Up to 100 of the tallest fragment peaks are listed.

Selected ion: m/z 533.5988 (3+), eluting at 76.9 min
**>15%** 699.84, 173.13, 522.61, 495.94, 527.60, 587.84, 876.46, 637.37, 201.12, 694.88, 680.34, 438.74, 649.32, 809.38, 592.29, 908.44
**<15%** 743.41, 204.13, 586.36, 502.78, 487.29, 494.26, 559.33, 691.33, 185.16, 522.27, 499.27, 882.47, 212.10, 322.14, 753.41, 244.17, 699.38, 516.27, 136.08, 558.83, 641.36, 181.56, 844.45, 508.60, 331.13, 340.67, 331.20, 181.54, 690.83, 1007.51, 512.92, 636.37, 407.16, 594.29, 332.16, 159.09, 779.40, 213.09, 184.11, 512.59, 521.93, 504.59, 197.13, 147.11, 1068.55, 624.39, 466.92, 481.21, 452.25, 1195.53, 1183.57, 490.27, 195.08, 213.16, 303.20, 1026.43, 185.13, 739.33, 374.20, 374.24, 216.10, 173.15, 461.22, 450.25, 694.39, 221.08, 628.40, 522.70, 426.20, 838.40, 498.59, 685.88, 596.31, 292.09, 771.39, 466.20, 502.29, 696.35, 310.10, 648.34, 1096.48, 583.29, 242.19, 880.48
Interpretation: SLTNDWEEHLQVK - high, 99%
Formula: C70H107N19O24
Theoretical neutral mass: 1597.7736 Da
Intensity explained: 33%
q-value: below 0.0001
Protein match: Uncharacterized protein (Q922F6)
Location: 79-91
Protein's organism: Mus musculus
Precursor neutral mass: 1597.775 Da
Stretches of unproven order: Q11-V12
Peak annotations: y1 (147.11), imm W (159.09), a2 (173.13), b2 (201.12), y4^2 (244.17), internal-TND (331.13), y3 (374.24), y12^3 (504.59), p-H2O^3 (527.60), y9-H2O^2 (583.29), y9^2 (592.29), y5 (624.39), y10^2 (649.32), y11-H2O^2 (690.83), y11-NH3^2 (691.33), y11^2 (699.84), y6 (753.41), y7 (882.47), y8 (1068.55), y9 (1183.57)
Probably co-isolated: NPDVGLKPVWYSPK, 3+, precursor 533.96. Ions: b2 (212.10), y3 (331.20), y4 (494.26), b6 (596.31), y5 (680.34), y7 (876.46)

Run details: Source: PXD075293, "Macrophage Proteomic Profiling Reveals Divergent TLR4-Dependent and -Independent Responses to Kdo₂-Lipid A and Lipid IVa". The sample was sourced from Mus musculus. Digestion enzyme: trypsin. Instrument and fragmentation method: LTQ Orbitrap Elite, HCD.